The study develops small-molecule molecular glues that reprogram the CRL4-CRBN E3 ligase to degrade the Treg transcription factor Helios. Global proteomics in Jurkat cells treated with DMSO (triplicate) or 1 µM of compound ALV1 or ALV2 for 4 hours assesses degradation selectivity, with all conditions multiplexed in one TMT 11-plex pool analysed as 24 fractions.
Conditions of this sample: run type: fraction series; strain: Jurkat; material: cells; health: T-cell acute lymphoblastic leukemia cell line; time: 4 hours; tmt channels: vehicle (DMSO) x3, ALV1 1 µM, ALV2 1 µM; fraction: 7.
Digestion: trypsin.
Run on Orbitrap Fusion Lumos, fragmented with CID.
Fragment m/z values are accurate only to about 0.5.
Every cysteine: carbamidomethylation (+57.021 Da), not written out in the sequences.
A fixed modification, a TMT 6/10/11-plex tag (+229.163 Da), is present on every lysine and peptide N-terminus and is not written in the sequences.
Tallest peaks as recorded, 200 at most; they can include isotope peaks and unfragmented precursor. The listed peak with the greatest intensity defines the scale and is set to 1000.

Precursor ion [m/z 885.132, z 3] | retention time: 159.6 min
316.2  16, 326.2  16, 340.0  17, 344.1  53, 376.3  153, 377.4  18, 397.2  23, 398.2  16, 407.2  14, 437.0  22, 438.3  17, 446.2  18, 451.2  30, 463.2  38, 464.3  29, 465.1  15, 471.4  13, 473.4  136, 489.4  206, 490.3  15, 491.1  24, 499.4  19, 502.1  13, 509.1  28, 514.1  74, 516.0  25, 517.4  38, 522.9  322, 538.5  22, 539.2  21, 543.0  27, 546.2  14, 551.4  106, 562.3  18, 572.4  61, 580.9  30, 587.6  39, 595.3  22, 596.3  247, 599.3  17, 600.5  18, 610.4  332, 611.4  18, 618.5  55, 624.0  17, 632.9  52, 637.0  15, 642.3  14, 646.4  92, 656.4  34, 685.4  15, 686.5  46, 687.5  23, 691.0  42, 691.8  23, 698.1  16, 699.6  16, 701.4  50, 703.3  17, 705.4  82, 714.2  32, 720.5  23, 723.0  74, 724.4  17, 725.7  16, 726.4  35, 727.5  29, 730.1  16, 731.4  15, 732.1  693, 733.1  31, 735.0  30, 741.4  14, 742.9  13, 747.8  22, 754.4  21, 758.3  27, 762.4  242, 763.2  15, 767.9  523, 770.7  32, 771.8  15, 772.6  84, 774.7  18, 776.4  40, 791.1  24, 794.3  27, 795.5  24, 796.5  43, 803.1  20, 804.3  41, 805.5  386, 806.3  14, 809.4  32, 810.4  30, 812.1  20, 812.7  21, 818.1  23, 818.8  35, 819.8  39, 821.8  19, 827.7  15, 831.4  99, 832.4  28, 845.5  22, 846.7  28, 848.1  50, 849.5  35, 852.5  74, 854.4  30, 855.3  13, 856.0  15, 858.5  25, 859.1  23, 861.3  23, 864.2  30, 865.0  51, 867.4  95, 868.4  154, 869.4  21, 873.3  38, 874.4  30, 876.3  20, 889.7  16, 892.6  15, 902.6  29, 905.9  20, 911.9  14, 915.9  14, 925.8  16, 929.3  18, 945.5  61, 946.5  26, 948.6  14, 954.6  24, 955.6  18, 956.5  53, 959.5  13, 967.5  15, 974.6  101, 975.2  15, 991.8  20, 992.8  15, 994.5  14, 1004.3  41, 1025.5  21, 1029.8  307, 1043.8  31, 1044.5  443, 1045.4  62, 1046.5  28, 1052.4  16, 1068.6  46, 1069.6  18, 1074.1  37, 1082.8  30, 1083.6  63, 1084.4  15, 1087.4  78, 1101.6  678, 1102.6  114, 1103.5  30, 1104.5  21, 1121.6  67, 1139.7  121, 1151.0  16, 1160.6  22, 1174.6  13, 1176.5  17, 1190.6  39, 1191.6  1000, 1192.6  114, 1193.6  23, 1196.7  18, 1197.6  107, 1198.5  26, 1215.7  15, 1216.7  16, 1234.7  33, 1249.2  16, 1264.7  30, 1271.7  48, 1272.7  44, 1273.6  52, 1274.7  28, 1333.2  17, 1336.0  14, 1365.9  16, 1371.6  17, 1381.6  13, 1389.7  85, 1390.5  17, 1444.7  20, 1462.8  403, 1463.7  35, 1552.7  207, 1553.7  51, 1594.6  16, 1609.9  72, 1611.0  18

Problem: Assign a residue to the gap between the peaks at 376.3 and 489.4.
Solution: They sit 113.1 apart, and that matches leucine or isoleucine (L/I) (residue mass 113.1).

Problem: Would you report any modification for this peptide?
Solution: The answer is no.

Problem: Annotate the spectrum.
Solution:
1191.6,b9
732.1,y11^2
1101.6,y8
767.9,b12-18^2
1044.5,b8
1462.8,y11
805.5,y12^2
522.9,b8^2
596.3,b9^2
762.4,y5
1552.7,b12
489.4,y2
376.3,y1
473.4,b7^2
1139.7,b19^2
1102.6,y8 iso1
1192.6,b9 iso1
551.4,y8^2
831.4,b6
646.4,b4
1389.7,b11
705.4,y4
1609.9,y12
1045.4,b8 iso1
945.5,b7
1553.7,b12 iso1
517.4,b3
1463.7,y11 iso1
1264.7,y9
832.4,b6 iso1
1611.0,y12 iso1
377.4,y1 iso1
1390.5,b11 iso1
490.3,y2 iso1

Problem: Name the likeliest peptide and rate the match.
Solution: ESAEGQNVFPTYPLEGSELK (almost certain)